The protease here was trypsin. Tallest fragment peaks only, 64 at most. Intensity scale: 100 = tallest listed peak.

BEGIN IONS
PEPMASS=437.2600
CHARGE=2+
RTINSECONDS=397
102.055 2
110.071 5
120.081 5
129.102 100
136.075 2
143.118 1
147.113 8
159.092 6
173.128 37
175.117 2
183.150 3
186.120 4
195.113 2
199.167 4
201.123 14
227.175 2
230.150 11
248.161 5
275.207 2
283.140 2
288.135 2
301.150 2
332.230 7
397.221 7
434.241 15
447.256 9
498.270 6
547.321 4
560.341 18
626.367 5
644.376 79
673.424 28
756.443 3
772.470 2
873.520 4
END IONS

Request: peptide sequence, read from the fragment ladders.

The precursor at m/z 437.2600 with charge 2+ has a neutral mass of 872.505 Da.

Take water plus a proton (19.018) as the start and read the y series from the C-terminus:
y1 147.113: +128.095 = K
y2 248.161: +101.048 = T
y3 434.241: +186.080 = W
y4 547.321: +113.080 = L/I
y5 644.376: +97.055 = P
y6 772.470: +128.094 = K
Step from the last y ion to MH+: 101.04 = T

b ladder, read from the N-terminal end, beginning with a proton (1.007):
b2 230.150: +229.143 = possibly K + T
b? 626.367: +396.217 = a gap (residues unknown)
The whole peptide (MH+ - H2O) lies 229.14 above the last b ion, matching possibly K + T

The match is TKPLWTK (calculated mass 872.512 Da). The mass differences alone cannot distinguish L from I.

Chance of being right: 0.90
Ions assigned: 147.11 y(1), 248.16 y(2), 434.24 y(3), 547.32 y(4), 644.38 y(5), 772.47 y(6), 230.15 b(2), 626.37 b(5), 129.10 y(1)-18, 873.52 p, 397.22 int. PLW, 498.27 int. PLWT, 159.09 immonium W